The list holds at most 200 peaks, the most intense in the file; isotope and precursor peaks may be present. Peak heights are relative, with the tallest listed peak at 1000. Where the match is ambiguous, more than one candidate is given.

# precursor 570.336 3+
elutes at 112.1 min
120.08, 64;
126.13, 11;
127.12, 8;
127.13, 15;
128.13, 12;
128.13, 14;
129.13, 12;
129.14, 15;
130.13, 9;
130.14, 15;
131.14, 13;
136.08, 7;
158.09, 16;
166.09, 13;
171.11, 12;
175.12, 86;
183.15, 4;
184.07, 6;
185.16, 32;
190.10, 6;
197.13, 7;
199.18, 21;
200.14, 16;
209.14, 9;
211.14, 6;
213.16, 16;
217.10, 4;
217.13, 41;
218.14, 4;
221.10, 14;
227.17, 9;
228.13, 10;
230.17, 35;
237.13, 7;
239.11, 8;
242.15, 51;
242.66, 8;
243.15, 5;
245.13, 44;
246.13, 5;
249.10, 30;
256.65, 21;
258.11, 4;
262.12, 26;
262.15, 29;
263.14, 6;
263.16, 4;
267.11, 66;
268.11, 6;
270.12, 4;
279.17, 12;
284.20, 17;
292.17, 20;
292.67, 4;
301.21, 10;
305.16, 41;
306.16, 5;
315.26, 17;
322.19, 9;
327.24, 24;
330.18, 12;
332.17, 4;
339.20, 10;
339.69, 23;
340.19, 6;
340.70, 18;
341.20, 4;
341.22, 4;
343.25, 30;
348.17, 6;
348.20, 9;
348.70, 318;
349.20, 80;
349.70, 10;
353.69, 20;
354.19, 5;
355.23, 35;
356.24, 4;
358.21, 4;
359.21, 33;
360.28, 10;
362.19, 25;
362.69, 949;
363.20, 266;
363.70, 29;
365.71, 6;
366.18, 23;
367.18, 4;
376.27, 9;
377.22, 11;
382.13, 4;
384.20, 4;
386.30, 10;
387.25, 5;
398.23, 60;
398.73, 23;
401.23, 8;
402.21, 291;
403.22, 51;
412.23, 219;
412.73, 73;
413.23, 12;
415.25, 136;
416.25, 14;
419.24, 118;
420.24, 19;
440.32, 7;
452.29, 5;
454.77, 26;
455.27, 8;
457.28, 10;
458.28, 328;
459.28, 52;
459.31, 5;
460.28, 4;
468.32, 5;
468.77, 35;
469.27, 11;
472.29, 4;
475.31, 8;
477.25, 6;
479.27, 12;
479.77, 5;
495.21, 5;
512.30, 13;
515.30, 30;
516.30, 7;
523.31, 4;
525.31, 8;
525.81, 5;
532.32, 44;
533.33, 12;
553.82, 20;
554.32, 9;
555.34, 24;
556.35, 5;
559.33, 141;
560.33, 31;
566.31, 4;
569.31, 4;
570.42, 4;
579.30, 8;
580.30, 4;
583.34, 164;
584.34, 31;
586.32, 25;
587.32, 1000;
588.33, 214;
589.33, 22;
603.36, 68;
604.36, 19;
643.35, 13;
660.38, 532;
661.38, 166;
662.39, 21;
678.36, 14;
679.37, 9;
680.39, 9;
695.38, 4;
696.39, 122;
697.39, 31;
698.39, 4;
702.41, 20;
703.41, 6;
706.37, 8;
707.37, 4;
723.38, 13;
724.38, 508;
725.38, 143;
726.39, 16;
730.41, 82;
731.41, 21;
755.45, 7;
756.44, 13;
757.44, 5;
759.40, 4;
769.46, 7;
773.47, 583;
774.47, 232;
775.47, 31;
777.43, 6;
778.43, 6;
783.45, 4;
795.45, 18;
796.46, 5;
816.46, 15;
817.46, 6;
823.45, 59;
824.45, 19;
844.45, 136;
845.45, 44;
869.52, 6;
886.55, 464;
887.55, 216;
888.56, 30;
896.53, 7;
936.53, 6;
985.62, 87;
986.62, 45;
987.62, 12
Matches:
- [TMT6plex]-IDEHVILGALPFR	0.99
Chemical formula: C77[13C]4H130N19[15N]O20 | Theoretical neutral mass: 1707.9875 Da | Matched intensity: 82% | Bonds covered: 12 of 12 | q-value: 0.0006 | From protein: Phosphatidylglycerophosphatase and protein-tyrosine phosphatase 1 (PTPMT1, Q86BN8) | Position in protein: 35-47 | Neutral mass: 1707.986 Da
Marked peaks: 120.08 = immonium F, 126.13 = reporter, 127.12 = reporter, 127.13 = reporter, 128.13 = reporter, 128.13 = reporter, 129.13 = reporter, 129.14 = reporter, 130.13 = reporter, 130.14 = reporter, 131.14 = reporter, 158.09 = y1-NH3, 171.11 = internal LG, 175.12 = y1, 183.15 = internal LP-CO, 185.16 = internal VI-CO, 199.18 = internal IL-CO, 209.14 = internal HV-CO, 211.14 = internal LP, 213.16 = internal VI, 217.13 = internal PF-CO, 218.14 = internal PF-CO iso1, 227.17 = internal IL, 230.17 = cleaved tag, 237.13 = internal HV, 239.11 = internal EH-CO, 242.15 = internal LGA, 243.15 = internal LGA iso1, 245.13 = internal PF, 246.13 = internal PF iso1, 249.10 = internal EH-H2O, 267.11 = internal EH, 268.11 = internal EH iso1, 284.20 = internal ILG, 305.16 = y2-NH3, 306.16 = y2-NH3 iso1, 315.26 = a1, 322.19 = y2, 339.20 = internal GALP, 343.25 = b1, 348.17 = internal EHV-H2O, 353.69 = b4-H2O²⁺, 354.19 = b4-H2O²⁺ iso1, 355.23 = internal ILGA, 356.24 = internal ILGA iso1, 358.21 = internal LPF, 362.69 = b4²⁺, 363.20 = b4²⁺ iso1, 363.70 = b4²⁺ iso2, 366.18 = internal EHV, 367.18 = internal EHV iso1, 382.13 = internal DEH, 401.23 = y3-H2O, 402.21 = y3-NH3, 403.22 = y3-NH3 iso1, 412.23 = b5²⁺, 412.73 = b5²⁺ iso1, 413.23 = b5²⁺ iso2, 419.24 = y3, 420.24 = y3 iso1, 458.28 = b2, 459.28 = b2 iso1, 460.28 = b2 iso2, 468.77 = b6²⁺, 469.27 = b6²⁺ iso1, 515.30 = y4-NH3, 516.30 = y4-NH3 iso1, 525.31 = b7²⁺, 525.81 = b7²⁺ iso1, 532.32 = y4, 533.33 = y4 iso1, 553.82 = b8²⁺, 554.32 = b8²⁺ iso1, 559.33 = a3, 560.33 = a3 iso1, 587.32 = b3, 588.33 = b3 iso1, 589.33 = b3 iso2, 603.36 = y5, 604.36 = y5 iso1, 643.35 = y6-NH3, 660.38 = y6, 661.38 = y6 iso1, 662.39 = y6 iso2, 696.39 = a4, 697.39 = a4 iso1, 698.39 = a4 iso2, 706.37 = b4-H2O, 707.37 = b4-H2O iso1, 724.38 = b4, 725.38 = b4 iso1, 726.39 = b4 iso2, 756.44 = y7-NH3, 757.44 = y7-NH3 iso1, 773.47 = y7, 774.47 = y7 iso1, 775.47 = y7 iso2, 795.45 = a5, 796.46 = a5 iso1, 823.45 = b5, 824.45 = b5 iso1, 869.52 = y8-NH3, 886.55 = y8, 887.55 = y8 iso1, 888.56 = y8 iso2, 936.53 = b6, 985.62 = y9, 986.62 = y9 iso1, 987.62 = y9 iso2

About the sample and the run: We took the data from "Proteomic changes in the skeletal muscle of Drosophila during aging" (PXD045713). The sample was sourced from Drosophila melanogaster. Conditions of this sample: run type: fraction series; strain: w1118; material: thorax (skeletal muscle), male; mixed conditions: age 1 week and 8 weeks; fraction: 3. The digestion used trypsin. Mass spectrometer: Orbitrap Fusion. Fragmentation method: HCD.